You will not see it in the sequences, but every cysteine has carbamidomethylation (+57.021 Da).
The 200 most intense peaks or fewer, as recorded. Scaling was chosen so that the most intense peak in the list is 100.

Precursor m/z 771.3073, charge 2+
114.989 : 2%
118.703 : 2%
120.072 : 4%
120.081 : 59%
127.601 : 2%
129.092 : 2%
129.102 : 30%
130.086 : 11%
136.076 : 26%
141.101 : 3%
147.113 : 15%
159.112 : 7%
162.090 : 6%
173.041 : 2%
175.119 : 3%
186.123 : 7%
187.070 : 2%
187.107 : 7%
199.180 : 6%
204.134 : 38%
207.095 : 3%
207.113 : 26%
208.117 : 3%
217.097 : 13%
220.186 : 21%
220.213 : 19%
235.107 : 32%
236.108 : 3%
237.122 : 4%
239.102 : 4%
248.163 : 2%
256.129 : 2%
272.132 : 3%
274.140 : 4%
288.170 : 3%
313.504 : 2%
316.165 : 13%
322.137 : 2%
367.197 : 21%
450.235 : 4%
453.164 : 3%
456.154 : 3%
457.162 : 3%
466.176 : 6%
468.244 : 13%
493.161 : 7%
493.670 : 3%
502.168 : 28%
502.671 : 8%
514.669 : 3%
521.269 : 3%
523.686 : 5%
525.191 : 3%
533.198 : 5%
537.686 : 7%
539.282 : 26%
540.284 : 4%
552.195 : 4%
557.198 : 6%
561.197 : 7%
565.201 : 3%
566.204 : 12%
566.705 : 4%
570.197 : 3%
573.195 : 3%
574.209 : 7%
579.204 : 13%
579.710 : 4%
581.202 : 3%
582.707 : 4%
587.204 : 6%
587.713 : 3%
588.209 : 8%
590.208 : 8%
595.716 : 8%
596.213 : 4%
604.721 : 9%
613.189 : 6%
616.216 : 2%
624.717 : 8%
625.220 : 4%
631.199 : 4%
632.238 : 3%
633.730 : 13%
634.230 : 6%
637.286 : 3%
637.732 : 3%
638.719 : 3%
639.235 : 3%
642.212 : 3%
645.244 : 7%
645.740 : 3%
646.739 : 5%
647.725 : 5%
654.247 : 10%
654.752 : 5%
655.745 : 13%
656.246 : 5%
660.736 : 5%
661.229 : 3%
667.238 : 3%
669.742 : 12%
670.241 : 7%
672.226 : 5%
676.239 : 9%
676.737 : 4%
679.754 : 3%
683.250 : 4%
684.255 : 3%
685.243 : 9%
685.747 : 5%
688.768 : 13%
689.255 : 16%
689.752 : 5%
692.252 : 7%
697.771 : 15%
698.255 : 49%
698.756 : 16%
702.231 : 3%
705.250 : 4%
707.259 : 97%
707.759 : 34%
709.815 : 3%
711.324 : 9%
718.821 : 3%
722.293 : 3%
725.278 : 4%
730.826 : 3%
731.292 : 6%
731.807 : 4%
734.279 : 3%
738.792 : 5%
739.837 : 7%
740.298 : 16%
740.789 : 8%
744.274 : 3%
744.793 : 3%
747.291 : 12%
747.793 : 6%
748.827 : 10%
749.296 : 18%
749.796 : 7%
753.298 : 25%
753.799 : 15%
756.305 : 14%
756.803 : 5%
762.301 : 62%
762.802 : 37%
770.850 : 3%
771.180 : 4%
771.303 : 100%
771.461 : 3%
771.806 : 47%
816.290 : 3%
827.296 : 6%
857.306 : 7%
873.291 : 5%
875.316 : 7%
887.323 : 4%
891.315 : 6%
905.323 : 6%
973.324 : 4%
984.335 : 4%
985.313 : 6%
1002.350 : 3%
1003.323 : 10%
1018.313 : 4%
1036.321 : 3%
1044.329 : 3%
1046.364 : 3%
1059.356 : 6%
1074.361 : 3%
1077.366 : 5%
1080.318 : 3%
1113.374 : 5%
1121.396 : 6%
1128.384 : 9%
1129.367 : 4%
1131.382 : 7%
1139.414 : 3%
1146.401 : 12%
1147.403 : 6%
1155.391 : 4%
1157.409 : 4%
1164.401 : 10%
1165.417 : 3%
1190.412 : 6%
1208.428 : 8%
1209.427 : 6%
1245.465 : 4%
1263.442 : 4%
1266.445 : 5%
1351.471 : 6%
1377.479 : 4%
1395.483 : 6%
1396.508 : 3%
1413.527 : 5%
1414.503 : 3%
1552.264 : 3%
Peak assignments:
147.113  y1 +K
204.134  y2 +G
367.197  y3 +Y
468.244  y4 +T
539.282  y5 +A
711.324  y7 +GD
1121.396  y11
561.197  y11^2
1208.428  y12 +S
604.721  y12^2
654.247  y13^2 +V
697.771  y14^2 +S
235.107  b2 +FS
702.231  b7
1003.323  b10 +EGD
1074.361  b11 +A
1395.483  b14 +TYG
129.102  y1-H2O
130.086  y1-NH3
186.123  y2-H2O
187.107  y2-NH3
450.235  y4-H2O
521.269  y5-H2O
637.286  y6-NH3
1046.364  y10-H2O
523.686  y10-H2O^2
552.195  y11-H2O^2
1190.412  y12-H2O
595.716  y12-H2O^2
645.244  y13-H2O^2
688.768  y14-H2O^2
689.255  y14-NH3^2
217.097  b2-H2O
316.165  b3-H2O
985.313  b10-H2O
1157.409  b12-H2O
1377.479  b14-H2O
207.113  a2
762.301  parent-H2O^2
771.303  parent^2
187.070  int(GE)
256.129  int(SVS-H2O)
274.140  int(SVS)
322.137  int(TYG)
120.081  imm F
136.076  imm Y
208.117  a2 M+1
540.284  y5 M+1
596.213  y12-H2O^2 M+1
645.740  y13-H2O^2 M+1
654.752  y13^2 M+1
689.752  y14-NH3^2 M+1
762.802  parent-H2O^2 M+1
771.806  parent^2 M+1
1209.427  y12 M+1
Possible sequences:
1. FSVSGEGEGDATYGK with a calcium ion in place of two protons (+37.947 Da) (unlocalised) | 90%
Observed mass: 1540.600 Da

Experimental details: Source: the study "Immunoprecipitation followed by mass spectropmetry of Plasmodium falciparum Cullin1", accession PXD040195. This sample is of Plasmodium falciparum 3D7 origin. Sample conditions: material: parasite lysate (asexual erythrocytic stages); genotype: GFP-expressing control; treatment: GFP-Trap immunoprecipitation; time: asynchronous culture; medium: RPMI 1640-albumax with human erythrocytes; extract: GFP-Trap eluate, in-gel tryptic digest. Enzymatic digestion was performed using trypsin. Fragment spectra were generated by HCD and measured on Q Exactive HF.